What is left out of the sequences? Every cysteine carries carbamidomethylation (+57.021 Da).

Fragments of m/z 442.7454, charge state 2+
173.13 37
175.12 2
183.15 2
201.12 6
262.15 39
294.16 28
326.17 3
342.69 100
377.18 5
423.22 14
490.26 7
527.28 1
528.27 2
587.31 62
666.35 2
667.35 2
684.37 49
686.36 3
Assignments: 175.12 -> y1; 262.15 -> y2; 377.18 -> y3; 490.26 -> y4; 587.31 -> y5; 294.16 -> y5^2; 684.37 -> y6; 342.69 -> y6^2; 201.12 -> b2; 666.35 -> y6-H2O; 173.13 -> a2; 326.17 -> internal PLD; 423.22 -> internal PPLD
Best match: SLPPLDSR 99%
Molecular formula: C38H65N11O13; Calculated mass: 883.4763 Da; Intensity explained: 97%; Bonds covered: 6 of 7; Observed mass: 883.476 Da

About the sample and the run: Sample source (organism): Homo sapiens. Proteins were cut into peptides with trypsin. Ion dissociation was performed by HCD.